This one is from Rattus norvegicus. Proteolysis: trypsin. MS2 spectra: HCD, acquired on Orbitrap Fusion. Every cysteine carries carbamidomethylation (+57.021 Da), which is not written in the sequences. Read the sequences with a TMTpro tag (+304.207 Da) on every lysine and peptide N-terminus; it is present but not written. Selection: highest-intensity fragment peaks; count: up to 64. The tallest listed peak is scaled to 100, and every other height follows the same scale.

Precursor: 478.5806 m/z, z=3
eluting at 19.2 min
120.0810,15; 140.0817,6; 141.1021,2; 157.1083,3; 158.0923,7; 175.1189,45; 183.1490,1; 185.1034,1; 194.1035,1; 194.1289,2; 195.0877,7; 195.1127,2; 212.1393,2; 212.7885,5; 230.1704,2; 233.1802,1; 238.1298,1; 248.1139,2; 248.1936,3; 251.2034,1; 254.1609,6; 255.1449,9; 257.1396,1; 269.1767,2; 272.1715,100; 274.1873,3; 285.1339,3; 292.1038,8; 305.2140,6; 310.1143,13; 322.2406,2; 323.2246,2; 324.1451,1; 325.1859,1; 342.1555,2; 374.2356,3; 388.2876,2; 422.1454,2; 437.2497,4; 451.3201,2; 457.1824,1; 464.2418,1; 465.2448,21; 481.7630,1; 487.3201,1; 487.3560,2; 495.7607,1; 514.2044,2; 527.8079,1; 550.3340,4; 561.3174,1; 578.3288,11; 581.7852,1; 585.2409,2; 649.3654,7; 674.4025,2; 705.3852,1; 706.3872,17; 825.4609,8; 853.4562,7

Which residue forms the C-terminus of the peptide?
It is arginine (R).

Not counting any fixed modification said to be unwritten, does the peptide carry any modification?
Modifications to report: none.

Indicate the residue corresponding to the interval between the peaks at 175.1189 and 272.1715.
Subtraction gives 97.0526, which matches the residue mass of proline (P) (97.0528).

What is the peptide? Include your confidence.
CIAGFHGDPR [0.99]

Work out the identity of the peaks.
y(2) at 272.1715, y(1) at 175.1189, b(1) at 465.2448, b(4) at 706.3872, imm. F at 120.0810, internal-HGD at 310.1143, b(2) at 578.3288, y(2)-NH3 at 255.1449, a(5) at 825.4609, b(3) at 649.3654, b(5) at 853.4562, internal-HG at 195.0877, y(1)-NH3 at 158.0923, y(2)-H2O at 254.1609, tag ion at 305.2140, a(1) at 437.2497, a(2) at 550.3340, y(1)-H2O at 157.1083, internal-FH at 285.1339, internal-GFH at 342.1555, internal-FHGD at 457.1824, internal-FH-CO at 257.1396, b(8)^2 at 581.7852, y(3)^2 at 194.1035, b(6)^2 at 495.7607

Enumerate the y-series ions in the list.
y1, y2 and y3.

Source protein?
Laminin subunit beta-2 (Lamb2, P15800), residues 911 to 920.